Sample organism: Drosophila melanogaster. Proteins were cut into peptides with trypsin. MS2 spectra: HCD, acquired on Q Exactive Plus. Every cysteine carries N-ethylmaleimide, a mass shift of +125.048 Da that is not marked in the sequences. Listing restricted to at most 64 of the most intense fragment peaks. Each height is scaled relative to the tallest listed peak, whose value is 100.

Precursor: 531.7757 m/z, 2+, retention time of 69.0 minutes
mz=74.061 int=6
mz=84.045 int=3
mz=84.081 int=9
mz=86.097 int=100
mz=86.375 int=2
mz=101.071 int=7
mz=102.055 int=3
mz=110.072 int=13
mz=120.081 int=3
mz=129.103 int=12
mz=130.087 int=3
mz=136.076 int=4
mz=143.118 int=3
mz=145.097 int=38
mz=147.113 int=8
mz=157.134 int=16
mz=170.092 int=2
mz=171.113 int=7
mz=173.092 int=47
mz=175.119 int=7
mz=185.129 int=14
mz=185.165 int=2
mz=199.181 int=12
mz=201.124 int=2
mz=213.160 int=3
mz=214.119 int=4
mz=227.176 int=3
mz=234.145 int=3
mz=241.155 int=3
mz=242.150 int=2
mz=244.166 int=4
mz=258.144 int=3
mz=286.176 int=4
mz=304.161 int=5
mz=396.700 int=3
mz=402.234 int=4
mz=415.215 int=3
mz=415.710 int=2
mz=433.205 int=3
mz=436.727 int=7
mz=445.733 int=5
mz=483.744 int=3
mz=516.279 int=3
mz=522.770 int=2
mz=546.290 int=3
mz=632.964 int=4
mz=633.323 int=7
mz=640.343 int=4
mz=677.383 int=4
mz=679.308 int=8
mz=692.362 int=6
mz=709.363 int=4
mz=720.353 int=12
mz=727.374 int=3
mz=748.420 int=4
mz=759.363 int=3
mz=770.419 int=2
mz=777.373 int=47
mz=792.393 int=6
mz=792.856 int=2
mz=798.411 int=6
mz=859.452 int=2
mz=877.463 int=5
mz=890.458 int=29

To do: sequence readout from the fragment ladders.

The precursor at m/z 531.7757 with charge 2+ has a neutral mass of 1061.537 Da.

y ions in order from the C-terminus, measured from water plus a proton (19.018):
y1 175.119: +156.101 = R
y2 304.161: +129.042 = E
y3 433.205: +129.044 = E
y4 546.290: +113.085 = L/I
y5 633.323: +87.033 = S
y6 720.353: +87.030 = S
y7 777.373: +57.020 = G
y8 890.458: +113.085 = L/I
Last y -> MH+ (whole peptide): 172.09 = perhaps A + T (order unknown)

b series, read from the N-terminus, beginning at a proton (1.007):
b2 173.092: +172.085 = perhaps A + T (order unknown)
b3 286.176: +113.084 = L/I

Together the steps give {172.085}LGSSLEER, with each open stretch written as its mass. I and L are not distinguished.

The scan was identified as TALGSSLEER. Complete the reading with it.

The gap of 172.085 is TA, calculated 172.085.
The peptide's calculated mass is 1061.535 Da.

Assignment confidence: 0.99
Interpreted peaks: 86.097 L/I immonium, 777.373 y7, 173.092 b2, 145.097 a2, 890.458 y8, 157.134 internal AL-CO, 185.129 internal AL, 720.353 y6, 633.323 y5, 171.113 internal LG, 175.119 y1, 436.727 y8-H2O^2+, 74.061 a1, 304.161 y2, 445.733 y8^2+, 286.176 b3, 546.290 y4, 759.363 y7-H2O, 143.118 internal LG-CO, 84.045 E-H2O immonium, 258.144 internal LGS, 102.055 E immonium, 433.205 y3, 522.770 precursor-H2O^2+, 201.124 internal SL, 242.150 internal ALG